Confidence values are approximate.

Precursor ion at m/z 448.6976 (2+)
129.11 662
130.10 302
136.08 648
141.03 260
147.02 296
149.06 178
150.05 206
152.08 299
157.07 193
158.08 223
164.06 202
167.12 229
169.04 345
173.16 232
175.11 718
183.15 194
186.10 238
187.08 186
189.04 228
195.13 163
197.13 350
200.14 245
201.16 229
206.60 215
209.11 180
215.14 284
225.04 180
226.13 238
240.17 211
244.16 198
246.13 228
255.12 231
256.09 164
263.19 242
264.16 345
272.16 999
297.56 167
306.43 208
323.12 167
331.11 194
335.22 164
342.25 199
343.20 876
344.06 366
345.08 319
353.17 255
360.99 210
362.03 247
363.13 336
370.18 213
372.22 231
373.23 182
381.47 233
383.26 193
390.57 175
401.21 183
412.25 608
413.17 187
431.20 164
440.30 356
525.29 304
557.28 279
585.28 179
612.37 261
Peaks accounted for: 175.11 y(1) +R, 343.20 y(3) +PA, 157.07 y(1)-H2O, 412.25 y(4)-H3PO4, 525.29 y(5)-H3PO4, 612.37 y(6)-H3PO4, 169.04 b(2)-H2O, 246.13 y(2) or a(3), 413.17 y(4)-H3PO4 iso1
Call: EGSLS(+79.97)PAR
Probability: 0.75
Could also be: EGS(+79.97)LSPAR [0.25]
Same sequence; the site is what is uncertain.
Protein's organism: Mus musculus

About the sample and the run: The material is from Mus musculus. What were the spectra measured on? Orbitrap Fusion Lumos. Expect fragment mass errors of up to 0.5 m/z.